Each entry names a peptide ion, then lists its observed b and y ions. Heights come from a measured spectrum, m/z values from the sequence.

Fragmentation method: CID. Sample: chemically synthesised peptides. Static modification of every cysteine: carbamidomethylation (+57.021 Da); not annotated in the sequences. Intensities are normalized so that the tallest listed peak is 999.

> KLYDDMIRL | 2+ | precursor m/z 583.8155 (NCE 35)
BEGIN PEAKS
(242.186 80) b2;
(288.203 60) y2;
(381.694 20) y6++;
(401.287 50) y3;
(405.250 40) b3;
(463.226 10) y7++;
(518.268 200) b8++;
(520.277 280) b4;
(532.328 330) y4;
(635.304 150) b5;
(647.354 450) y5;
(762.381 290) y6;
(766.344 30) b6;
(879.428 50) b7;
(925.445 999) y7;
(1038.529 649) y8
END PEAKS

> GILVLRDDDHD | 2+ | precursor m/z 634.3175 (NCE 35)
BEGIN PEAKS
(271.104 207) y2;
(284.197 195) b3;
(383.265 73) b4;
(384.242 24) b7++;
(386.131 353) y3;
(443.188 24) y7++;
(492.723 207) y8++;
(496.349 37) b5;
(499.269 37) b9++;
(501.158 195) y4;
(549.265 853) y9++;
(567.799 999) b10++;
(605.807 73) y10++;
(616.185 914) y5;
(652.450 134) b6;
(767.477 317) b7;
(772.286 231) y6;
(882.504 999) b8;
(885.370 475) y7;
(984.438 256) y8;
(997.531 840) b9;
(1097.522 110) y9
END PEAKS

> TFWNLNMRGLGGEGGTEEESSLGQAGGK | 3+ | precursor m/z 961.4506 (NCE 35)
BEGIN PEAKS
(332.193 130) y4;
(402.714 10) y9++;
(435.203 40) b3;
(460.251 50) y5;
(467.235 20) y10++;
(517.273 509) y6;
(532.261 50) b8++;
(549.246 40) b4;
(560.771 30) b9++;
(596.278 40) y12++;
(617.313 60) b10++;
(630.357 290) y7;
(645.824 40) b11++;
(646.802 60) y13++;
(662.330 170) b5;
(674.335 70) b12++;
(675.313 50) y14++;
(703.823 90) y15++;
(717.389 390) y8;
(738.856 180) b13++;
(767.367 110) b14++;
(768.345 120) y16++;
(776.373 110) b6;
(795.878 190) b15++;
(796.855 270) y17++;
(804.421 599) y9;
(825.366 569) y18++;
(846.402 320) b16++;
(881.908 210) y19++;
(907.413 220) b7;
(910.419 230) y20++;
(910.923 519) b17++;
(933.464 689) y10;
(975.444 20) b18++;
(988.469 360) y21++;
(1039.965 230) b19++;
(1053.990 360) y22++;
(1062.506 519) y11;
(1063.514 500) b8;
(1083.481 270) b20++;
(1111.011 799) y23++;
(1120.536 90) b9;
(1126.997 120) b21++;
(1167.553 200) y24++;
(1183.540 310) b22++;
(1191.549 340) y12;
(1212.050 170) b23++;
(1224.575 769) y25++;
(1233.620 589) b10;
(1276.080 160) b24++;
(1290.641 200) b11;
(1292.596 130) y13;
(1311.598 410) b25++;
(1317.614 999) y26++;
(1340.109 180) b26++;
(1347.663 100) b12;
(1349.618 100) y14;
(1368.620 130) b27++;
(1391.148 10) y27++;
(1406.639 220) y15;
(1476.705 170) b13;
(1533.727 50) b14;
(1535.682 20) y16;
(1590.748 30) b15;
(1592.703 30) y17;
(1649.725 50) y18;
(1691.796 20) b16;
(1820.839 10) b17
END PEAKS

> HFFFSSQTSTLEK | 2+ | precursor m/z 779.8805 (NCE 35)
BEGIN PEAKS
(276.155 20) y2;
(285.135 360) b2;
(389.239 20) y3;
(432.203 110) b3;
(490.287 30) y4;
(491.725 10) b8++;
(577.319 60) y5;
(579.271 90) b4;
(637.817 10) y11++;
(666.303 50) b5;
(678.367 70) y6;
(711.351 40) y12++;
(753.336 30) b6;
(806.425 40) y7;
(881.394 40) b7;
(893.457 120) y8;
(980.490 280) y9;
(982.442 50) b8;
(1069.474 20) b9;
(1127.558 440) y10;
(1170.521 20) b10;
(1274.626 999) y11;
(1283.605 50) b11;
(1412.648 80) b12;
(1421.695 180) y12
END PEAKS

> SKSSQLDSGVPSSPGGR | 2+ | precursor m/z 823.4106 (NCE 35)
BEGIN PEAKS
(386.215 90) y4;
(473.247 30) y5;
(518.257 20) b5;
(560.279 30) y6;
(631.341 60) b6;
(657.331 999) y7;
(746.368 200) b7;
(756.400 50) y8;
(779.895 10) y16++;
(813.421 70) y9;
(890.421 20) b9;
(900.453 290) y10;
(989.490 519) b10;
(1015.480 170) y11;
(1128.564 100) y12;
(1173.575 20) b12;
(1256.623 20) y13;
(1260.607 60) b13;
(1343.655 40) y14;
(1430.687 80) y15
END PEAKS

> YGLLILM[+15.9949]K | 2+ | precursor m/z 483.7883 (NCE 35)
BEGIN PEAKS
(147.113 20) y1;
(221.092 330) b2;
(260.662 20) y4++;
(294.148 100) y2;
(334.176 430) b3;
(373.746 140) y6++;
(402.257 40) y7++;
(407.232 440) y3;
(447.260 280) b4;
(520.316 809) y4;
(560.344 210) b5;
(633.400 999) y5;
(673.428 60) b6;
(746.484 400) y6;
(803.506 300) y7;
(820.464 100) b7
END PEAKS

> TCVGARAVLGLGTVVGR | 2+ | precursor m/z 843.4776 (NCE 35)
BEGIN PEAKS
(262.086 70) b2;
(331.209 93) y3;
(361.154 23) b3;
(379.730 23) y8++;
(408.213 23) b8++;
(418.175 46) b4;
(430.277 70) y4;
(436.272 46) y9++;
(485.806 70) y10++;
(489.213 46) b5;
(493.266 46) b10++;
(521.324 23) y11++;
(531.325 93) y5;
(549.808 116) b11++;
(578.319 46) b12++;
(588.346 349) y6;
(599.375 116) y12++;
(628.843 163) b13++;
(634.893 163) y13++;
(645.314 279) b6;
(663.404 256) y14++;
(678.377 93) b14++;
(701.430 256) y7;
(712.938 511) y15++;
(716.351 186) b7;
(727.911 70) b15++;
(756.422 116) b16++;
(758.452 929) y8;
(792.954 279) y16++;
(815.419 720) b8;
(871.536 627) y9;
(928.503 395) b9;
(970.604 488) y10;
(985.525 209) b10;
(1041.641 999) y11;
(1098.609 465) b11;
(1155.630 232) b12;
(1256.678 139) b13;
(1355.746 232) b14;
(1454.815 139) b15;
(1511.836 372) b16
END PEAKS

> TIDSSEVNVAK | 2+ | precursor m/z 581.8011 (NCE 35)
BEGIN PEAKS
(215.139 190) b2;
(218.150 30) y2;
(317.218 20) y3;
(330.166 80) b3;
(417.198 30) b4;
(431.261 90) y4;
(474.735 10) y9++;
(504.230 20) b5;
(530.330 70) y5;
(531.277 30) y10++;
(633.273 20) b6;
(659.372 60) y6;
(732.341 30) b7;
(746.404 90) y7;
(833.436 120) y8;
(846.384 20) b8;
(945.452 50) b9;
(948.463 999) y9;
(1016.490 20) b10
END PEAKS

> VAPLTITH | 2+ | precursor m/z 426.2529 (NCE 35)
BEGIN PEAKS
(171.113 50) b2;
(341.200 999) y6++;
(376.719 10) y7++;
(471.256 20) y4;
(681.393 170) y6
END PEAKS

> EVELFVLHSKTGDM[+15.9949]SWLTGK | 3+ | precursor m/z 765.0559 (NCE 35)
BEGIN PEAKS
(229.118 20) b2;
(305.182 60) y3;
(358.161 60) b3;
(418.266 50) y4;
(471.245 120) b4;
(484.266 20) b8++;
(505.734 30) y9++;
(527.782 10) b9++;
(556.258 100) y10++;
(591.830 30) b10++;
(604.345 40) y5;
(618.313 90) b5;
(620.306 90) y11++;
(642.353 90) b11++;
(663.822 360) y12++;
(670.864 30) b12++;
(691.377 100) y6;
(717.382 90) b6;
(728.378 290) b13++;
(732.351 709) y13++;
(788.893 609) y14++;
(801.895 20) b14++;
(830.466 70) b7;
(838.413 999) y7;
(845.411 10) b15++;
(911.961 989) y16++;
(938.451 30) b16++;
(953.440 50) y8;
(967.525 80) b8;
(968.503 480) y17++;
(994.993 60) b17++;
(1010.461 140) y9;
(1033.025 789) y18++;
(1045.517 40) b18++;
(1054.557 20) b9;
(1074.027 70) b19++;
(1082.559 70) y19++;
(1111.509 180) y10;
(1182.652 40) b10;
(1239.604 20) y11;
(1326.636 20) y12
END PEAKS

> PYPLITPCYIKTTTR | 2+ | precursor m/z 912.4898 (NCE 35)
BEGIN PEAKS
(358.176 20) b3;
(471.260 50) b4;
(478.262 10) y4;
(570.298 20) y9++;
(584.344 50) b5;
(606.357 10) y5;
(620.821 20) y10++;
(677.363 30) y11++;
(685.392 50) b6;
(719.441 20) y6;
(733.905 20) y12++;
(782.445 999) b7;
(825.434 10) b14++;
(863.963 60) y14++;
(882.504 40) y7;
(1042.535 10) y8;
(1139.588 390) y9;
(1240.635 320) y10;
(1353.719 80) y11;
(1466.804 10) y12;
(1563.856 50) y13
END PEAKS

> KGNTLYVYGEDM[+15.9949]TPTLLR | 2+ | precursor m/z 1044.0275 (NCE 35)
BEGIN PEAKS
(514.298 130) b5;
(599.388 261) y5;
(677.362 217) b6;
(700.435 87) y6;
(776.430 391) b7;
(847.471 478) y7;
(894.448 43) y15++;
(939.493 434) b8;
(962.498 217) y8;
(979.980 87) y17++;
(996.515 87) b9;
(1091.540 87) y9;
(1125.557 174) b10;
(1148.562 782) y10;
(1240.584 478) b11;
(1311.625 999) y11;
(1410.693 521) y12;
(1488.667 87) b13;
(1573.757 478) y13;
(1686.841 87) y14;
(1912.936 87) b17
END PEAKS

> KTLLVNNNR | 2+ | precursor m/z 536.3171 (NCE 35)
BEGIN PEAKS
(175.119 45) y1;
(228.663 216) b4++;
(230.150 57) b2;
(259.128 102) y4++;
(289.162 23) y2;
(308.662 23) y5++;
(343.234 45) b3;
(365.204 11) y6++;
(403.205 57) y3;
(421.746 34) y7++;
(456.318 114) b4;
(472.270 91) y8++;
(517.248 477) y4;
(555.386 102) b5;
(616.316 999) y5;
(669.429 11) b6;
(729.400 352) y6;
(842.484 420) y7;
(897.515 23) b8;
(943.532 477) y8
END PEAKS